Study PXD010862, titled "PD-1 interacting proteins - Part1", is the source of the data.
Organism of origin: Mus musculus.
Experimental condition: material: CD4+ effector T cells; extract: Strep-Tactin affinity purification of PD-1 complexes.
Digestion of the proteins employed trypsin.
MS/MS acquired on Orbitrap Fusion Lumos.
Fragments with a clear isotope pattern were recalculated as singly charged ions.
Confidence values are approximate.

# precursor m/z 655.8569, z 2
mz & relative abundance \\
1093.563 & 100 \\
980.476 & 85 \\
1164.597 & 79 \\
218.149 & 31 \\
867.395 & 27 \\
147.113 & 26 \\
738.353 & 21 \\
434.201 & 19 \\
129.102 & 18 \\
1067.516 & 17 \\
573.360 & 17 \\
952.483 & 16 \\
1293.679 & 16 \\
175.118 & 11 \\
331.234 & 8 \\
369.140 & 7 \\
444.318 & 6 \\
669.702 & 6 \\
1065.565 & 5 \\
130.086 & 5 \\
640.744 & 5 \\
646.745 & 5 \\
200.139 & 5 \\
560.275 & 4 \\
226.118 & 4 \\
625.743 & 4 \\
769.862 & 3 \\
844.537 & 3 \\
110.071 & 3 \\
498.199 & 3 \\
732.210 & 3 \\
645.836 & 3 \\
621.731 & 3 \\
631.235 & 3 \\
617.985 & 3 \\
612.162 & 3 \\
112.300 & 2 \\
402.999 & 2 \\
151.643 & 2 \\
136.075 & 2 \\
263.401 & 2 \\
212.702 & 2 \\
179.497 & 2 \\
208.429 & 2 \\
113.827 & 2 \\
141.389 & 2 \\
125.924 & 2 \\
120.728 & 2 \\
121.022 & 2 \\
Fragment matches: y1 +K 147.11, y2 +A 218.15, y3 +L 331.23, y4 +L 444.32, y5 +E 573.36, b6 738.35, b7 +E 867.40, b7(2+) 434.20, b8 +L 980.48, b9 +L 1093.56, b10 +A 1164.60, y1-18 129.10, y1-17 130.09, y2-18 200.14, a8 952.48, a9 1065.57, immonium H 110.07
Ranking:
- SIRHEDELLAK, almost certain
Precursor error: +0.2 ppm; Backbone bonds with an ion: 5 of 10; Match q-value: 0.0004; Protein match: Myosin-9 (Myh9, Q8VDD5); Location: 840-850; Organism: Mus musculus; Observed mass: 1309.699 Da; Specificity: one end was not made by the enzyme; Residues whose order the peaks leave open: S1-D6